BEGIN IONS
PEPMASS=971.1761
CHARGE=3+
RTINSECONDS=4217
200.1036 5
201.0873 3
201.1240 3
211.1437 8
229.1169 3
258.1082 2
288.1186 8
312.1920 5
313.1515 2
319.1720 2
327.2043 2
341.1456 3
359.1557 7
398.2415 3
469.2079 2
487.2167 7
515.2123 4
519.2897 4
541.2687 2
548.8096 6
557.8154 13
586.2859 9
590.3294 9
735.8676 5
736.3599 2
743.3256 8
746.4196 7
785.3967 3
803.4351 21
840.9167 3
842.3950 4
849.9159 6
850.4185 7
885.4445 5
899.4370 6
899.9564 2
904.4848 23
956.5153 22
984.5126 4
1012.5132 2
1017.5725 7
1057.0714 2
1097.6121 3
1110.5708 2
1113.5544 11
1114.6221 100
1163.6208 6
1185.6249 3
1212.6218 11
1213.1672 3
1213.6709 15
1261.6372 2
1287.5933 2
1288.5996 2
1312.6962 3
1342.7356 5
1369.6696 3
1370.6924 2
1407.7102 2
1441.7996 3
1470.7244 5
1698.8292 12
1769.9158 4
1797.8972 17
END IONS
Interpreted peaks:
- y12, 1114.6221
- y10, 904.4848
- b9, 956.5153
- y9, 803.4351
- b18, 1797.8972
- y13, 1213.6709
- y12²⁺, 557.8154
- b17, 1698.8292
- b6, 586.2859
- y6, 590.3294
- internal-PL, 211.1437
- b3, 288.1186
- b5, 487.2167
- b4, 359.1557
- y11, 1017.5725
- y8, 746.4196
- b17²⁺+i, 850.4185
- y12-H2O²⁺, 548.8096
- y24²⁺, 1163.6208
- b17²⁺, 849.9159
- internal-PLT, 312.1920
- internal-AQ, 200.1036
- b15, 1470.7244
- b15²⁺, 735.8676
- y14, 1342.7356
- y5, 519.2897
- internal-PGGTSD, 515.2123
- y15, 1441.7996
- b17-H2O²⁺, 840.9167
- b16²⁺, 785.3967
- internal-VT, 201.1240
- y25²⁺, 1213.1672
- y12-NH3, 1097.6121
- b4-H2O, 341.1456
- internal-EA, 201.0873
- y27²⁺, 1312.6962
- internal-VE, 229.1169
- b5-H2O, 469.2079
- y3, 319.1720
- internal-GEA, 258.1082
- internal-PGGT, 313.1515
Interpretation: TGEAQVTLRPGGTSDVEVPLTGGVASISGR
Certainty: 0.99
Elemental formula: C122H207N37O45
Monoisotopic mass: 2910.5047 Da
Error: +0.6 ppm
Matched intensity: 82%
Protein match: PDZ domain protein (MXAN_6725, Q1CXN1)
Organism: Myxococcus xanthus

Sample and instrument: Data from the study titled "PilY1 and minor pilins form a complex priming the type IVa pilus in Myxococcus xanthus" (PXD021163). The sample was prepared from Myxococcus xanthus DK 1622. Recorded for this sample: strain: DK1622 derivative. Protease used: trypsin. Measurements were performed with Q Exactive as the instrument.